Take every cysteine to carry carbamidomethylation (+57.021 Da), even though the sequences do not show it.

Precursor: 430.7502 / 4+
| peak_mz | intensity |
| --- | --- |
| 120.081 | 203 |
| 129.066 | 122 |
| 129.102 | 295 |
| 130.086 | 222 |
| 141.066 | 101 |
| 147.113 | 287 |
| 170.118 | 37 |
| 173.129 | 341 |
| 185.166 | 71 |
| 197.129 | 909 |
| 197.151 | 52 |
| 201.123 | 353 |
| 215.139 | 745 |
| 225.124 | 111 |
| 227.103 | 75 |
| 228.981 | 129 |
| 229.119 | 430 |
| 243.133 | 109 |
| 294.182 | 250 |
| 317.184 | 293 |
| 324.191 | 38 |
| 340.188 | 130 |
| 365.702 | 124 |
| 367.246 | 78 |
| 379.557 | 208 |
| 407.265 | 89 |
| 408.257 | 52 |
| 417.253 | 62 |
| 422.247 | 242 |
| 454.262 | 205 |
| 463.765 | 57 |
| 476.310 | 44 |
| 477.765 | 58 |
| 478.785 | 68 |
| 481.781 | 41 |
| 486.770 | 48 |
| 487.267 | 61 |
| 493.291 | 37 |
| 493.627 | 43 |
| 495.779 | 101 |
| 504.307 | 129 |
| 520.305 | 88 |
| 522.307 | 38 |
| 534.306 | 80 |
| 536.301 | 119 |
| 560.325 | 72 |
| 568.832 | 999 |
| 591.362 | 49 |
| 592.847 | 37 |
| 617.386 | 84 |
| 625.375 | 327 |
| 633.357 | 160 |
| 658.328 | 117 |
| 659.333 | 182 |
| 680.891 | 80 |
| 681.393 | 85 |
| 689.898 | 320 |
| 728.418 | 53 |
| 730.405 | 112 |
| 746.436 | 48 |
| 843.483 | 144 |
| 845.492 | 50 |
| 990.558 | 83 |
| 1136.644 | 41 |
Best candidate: ELVELPLRHPELFK (prob. 99%)
Mods: none | Chemical formula: C81H130N20O21 | Theoretical neutral mass: 1718.9719 Da | Share of listed intensity explained: 64% | Observed mass: 1718.972 Da | Stretches of unproven order: E1-L2, R8-H9
Identified fragments: imm. F (120.08); y1-H2O (129.10); y1-NH3 (130.09); y1 (147.11); int(VE-CO) (201.12); a2 (215.14); b2-H2O (225.12); int(PE) (227.10); int(VE) (229.12); b2 (243.13); y2 (294.18); y5²⁺ (317.18); b3-H2O (324.19); int(ELP) (340.19); int(PLR) (367.25); y9³⁺ (379.56); y3 (407.27); y10³⁺ (417.25); y7²⁺ (463.77); y12³⁺ (493.29); y12³⁺ iso1 (493.63); int(PLRH) (504.31); y8²⁺ (520.31); y4 (536.30); y9-NH3²⁺ (560.33); y9²⁺ (568.83); b10²⁺ (592.85); y10²⁺ (625.38); y5 (633.36); y11-H2O²⁺ (680.89); y11-H2O²⁺ iso1 (681.39); y11²⁺ (689.90); int(PLRHPE) (730.41); y9 (1136.64)

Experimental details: Sample details: organism: Metallosphaera javensis; material: whole cells; treatment: none (host monoculture). The proteins had been digested by trypsin. Acquisition: HCD on Orbitrap Exploris 480.